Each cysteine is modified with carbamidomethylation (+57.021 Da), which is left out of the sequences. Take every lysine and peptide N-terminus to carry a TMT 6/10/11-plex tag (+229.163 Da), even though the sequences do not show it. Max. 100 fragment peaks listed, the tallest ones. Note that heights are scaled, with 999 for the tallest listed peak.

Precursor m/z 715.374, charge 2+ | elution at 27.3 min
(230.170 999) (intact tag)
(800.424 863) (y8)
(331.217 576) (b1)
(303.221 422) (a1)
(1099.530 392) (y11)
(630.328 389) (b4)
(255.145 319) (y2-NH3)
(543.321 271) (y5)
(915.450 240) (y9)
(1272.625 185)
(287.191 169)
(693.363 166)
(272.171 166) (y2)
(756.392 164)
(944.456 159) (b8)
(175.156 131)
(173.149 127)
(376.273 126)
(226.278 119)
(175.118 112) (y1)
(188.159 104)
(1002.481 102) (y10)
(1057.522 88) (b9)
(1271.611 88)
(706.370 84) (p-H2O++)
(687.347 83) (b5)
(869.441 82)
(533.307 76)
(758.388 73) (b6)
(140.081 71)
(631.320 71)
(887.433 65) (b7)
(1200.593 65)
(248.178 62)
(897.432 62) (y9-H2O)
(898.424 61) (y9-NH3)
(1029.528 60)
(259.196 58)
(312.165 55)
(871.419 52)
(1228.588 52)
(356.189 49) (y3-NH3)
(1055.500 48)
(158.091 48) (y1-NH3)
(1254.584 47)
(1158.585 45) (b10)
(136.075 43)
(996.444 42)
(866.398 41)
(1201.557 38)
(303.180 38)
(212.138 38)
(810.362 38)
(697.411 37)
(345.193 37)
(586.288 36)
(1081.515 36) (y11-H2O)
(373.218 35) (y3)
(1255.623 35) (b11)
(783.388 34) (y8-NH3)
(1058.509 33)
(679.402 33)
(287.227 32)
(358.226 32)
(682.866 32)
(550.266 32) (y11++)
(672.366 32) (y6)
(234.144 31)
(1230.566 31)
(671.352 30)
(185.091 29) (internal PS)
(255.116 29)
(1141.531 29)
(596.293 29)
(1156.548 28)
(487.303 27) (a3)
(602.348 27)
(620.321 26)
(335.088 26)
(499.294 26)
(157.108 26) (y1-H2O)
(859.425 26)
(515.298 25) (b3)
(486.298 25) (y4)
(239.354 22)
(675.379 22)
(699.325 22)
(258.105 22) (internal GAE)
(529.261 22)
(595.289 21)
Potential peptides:
* TPSN(+0.98)GAEGLTPR, 99%
Modifications: deamidation on N4; Chemical formula: C57[13C]4H101N16[15N]O22; Monoisotopic mass: 1428.7412 Da; Bond coverage: 11 of 11; From protein: Cell division cycle 5-like protein (CDC5L, Q99459); Species: Homo sapiens; Order taken from the database: none

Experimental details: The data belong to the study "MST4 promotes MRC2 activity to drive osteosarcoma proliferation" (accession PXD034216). The sample originates from Homo sapiens. The sample: strain: SaOS-2; material: osteosarcoma cells; tmt mix: MST4 overexpression and empty vector control, three replicates each. The peptides come from proteins digested with trypsin. Spectra were acquired by HCD fragmentation; the instrument was Orbitrap Fusion.